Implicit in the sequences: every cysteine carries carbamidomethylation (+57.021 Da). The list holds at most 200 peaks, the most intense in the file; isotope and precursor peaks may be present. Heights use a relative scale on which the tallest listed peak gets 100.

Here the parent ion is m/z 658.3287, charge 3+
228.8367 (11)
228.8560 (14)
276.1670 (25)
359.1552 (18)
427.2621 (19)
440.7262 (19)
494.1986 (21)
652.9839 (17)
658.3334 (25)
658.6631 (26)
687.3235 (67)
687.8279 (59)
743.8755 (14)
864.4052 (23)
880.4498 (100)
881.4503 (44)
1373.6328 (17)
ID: KTQEIPSGHDPSKYETR
Posterior probability: 0.90
Alternatives: none
Elemental formula: C84H133N25O30 | Calculated mass: 1971.9650 Da | Intensity explained: 74% | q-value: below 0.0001 | Source protein: Protease II PtrB (ptrB, A0A0H3C724) | Neutral mass: 1971.964 Da
Fragment ions: 276.17 -> y2; 359.16 -> internal-TQE; 440.73 -> y7^2; 494.20 -> internal-PSGHD; 687.32 -> y12^2; 687.83 -> y12^2+i; 743.88 -> y13^2; 880.45 -> y7; 881.45 -> y7+i; 1373.63 -> y12

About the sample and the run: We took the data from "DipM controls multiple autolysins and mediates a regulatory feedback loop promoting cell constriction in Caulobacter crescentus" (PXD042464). Biological source: Caulobacter vibrioides. Proteolysis: trypsin. Acquisition: HCD on Q Exactive Plus.